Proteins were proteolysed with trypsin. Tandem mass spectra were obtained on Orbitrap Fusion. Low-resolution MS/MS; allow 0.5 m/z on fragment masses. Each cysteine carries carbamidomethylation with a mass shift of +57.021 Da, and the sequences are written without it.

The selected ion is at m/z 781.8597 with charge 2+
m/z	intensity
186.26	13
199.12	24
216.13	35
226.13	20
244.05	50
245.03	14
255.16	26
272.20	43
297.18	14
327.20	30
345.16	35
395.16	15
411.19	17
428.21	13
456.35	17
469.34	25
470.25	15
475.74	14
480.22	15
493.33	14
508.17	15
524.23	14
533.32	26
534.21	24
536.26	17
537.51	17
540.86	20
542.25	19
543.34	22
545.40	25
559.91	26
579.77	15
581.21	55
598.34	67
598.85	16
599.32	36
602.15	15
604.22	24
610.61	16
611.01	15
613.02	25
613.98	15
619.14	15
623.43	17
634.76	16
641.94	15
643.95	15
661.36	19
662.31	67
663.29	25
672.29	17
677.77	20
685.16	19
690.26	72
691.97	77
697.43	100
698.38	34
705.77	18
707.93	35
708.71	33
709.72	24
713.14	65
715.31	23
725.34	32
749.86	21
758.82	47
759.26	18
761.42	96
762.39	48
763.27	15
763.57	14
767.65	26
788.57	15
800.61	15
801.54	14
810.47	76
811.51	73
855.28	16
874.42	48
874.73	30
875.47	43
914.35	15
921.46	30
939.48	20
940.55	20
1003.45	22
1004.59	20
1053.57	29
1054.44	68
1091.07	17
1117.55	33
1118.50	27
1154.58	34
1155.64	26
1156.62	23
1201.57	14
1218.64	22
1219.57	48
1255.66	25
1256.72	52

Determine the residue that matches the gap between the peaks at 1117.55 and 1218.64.
Observed difference: 101.09. Matching residue: threonine (T). Residue mass: 101.05.

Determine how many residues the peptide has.
It contains 13 residues.

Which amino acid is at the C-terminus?
That is arginine (R).

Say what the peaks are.
y2 at 272.20, y4 at 533.32, y5 at 662.31, y6 at 761.42, y7 at 874.42, y8 at 1003.45, y9 at 1117.55, y10 at 1218.64, b2 at 244.05, b3 at 345.16, y2-NH3 at 255.16, y10-NH3 at 1201.57, b2-H2O at 226.13, b3-H2O at 327.20, b4-H2O at 428.21, b5-H2O at 542.25, b6-NH3 at 672.29, a2 at 216.13, y5+i at 663.29, y6+i at 762.39, y9+i at 1118.50

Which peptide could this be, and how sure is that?
NETTNELVENM[+15.9949]PR
Reliability: 99%

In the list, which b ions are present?
b2 and b3.

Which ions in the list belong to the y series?
y2, y4, y5, y6, y7, y8, y9 and y10.

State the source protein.
Ribonuclease H (Tery_4732, Q10VN1), residues 2 to 14.

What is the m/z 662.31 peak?
mz=662.31; ion=y5; description=the last 5 residues (ENMPR), charge 1+